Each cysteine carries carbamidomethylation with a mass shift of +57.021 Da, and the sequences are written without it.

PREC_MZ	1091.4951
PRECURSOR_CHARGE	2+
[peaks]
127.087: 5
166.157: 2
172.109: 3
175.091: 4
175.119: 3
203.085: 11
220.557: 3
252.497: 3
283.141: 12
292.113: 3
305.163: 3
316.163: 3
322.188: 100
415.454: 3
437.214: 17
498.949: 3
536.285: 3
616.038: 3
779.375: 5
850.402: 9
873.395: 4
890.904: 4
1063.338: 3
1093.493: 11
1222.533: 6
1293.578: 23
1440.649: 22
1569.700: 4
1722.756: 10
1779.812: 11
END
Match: AMLSGPGQFAENEANEVN[Deamidated]FR
How sure: very strong, 99%
Formula: C93H140N26O33S; Explained intensity: 85%; Bond coverage: 14 of 19
Labelled peaks:
m/z 322.19: y2
m/z 1293.58: y11
m/z 1440.65: y12
m/z 437.21: y3
m/z 283.14: internal PGQ
m/z 1779.81: y16
m/z 203.09: b2
m/z 1093.49: y9
m/z 1722.76: y15
m/z 850.40: y7
m/z 1222.53: y10
m/z 779.38: y6
m/z 175.09: a2
m/z 175.12: y1
m/z 536.29: y4
m/z 316.16: b3
m/z 305.16: y2-NH3

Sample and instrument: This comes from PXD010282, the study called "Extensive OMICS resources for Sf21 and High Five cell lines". The study's record names Spodoptera frugiperda and Trichoplusia ni. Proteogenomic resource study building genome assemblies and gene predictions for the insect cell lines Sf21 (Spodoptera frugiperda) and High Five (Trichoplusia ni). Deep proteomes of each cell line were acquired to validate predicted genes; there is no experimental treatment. Sample details: strain: High Five; material: cells; extract: tryptic peptides, high pH reversed-phase prefractionated; method: MaxQuant Andromeda peak list, HCD FTMS. Proteins were subjected to digestion with trypsin. The peak lists were processed by MaxQuant, which moves fragments of known charge to their 1+ m/z.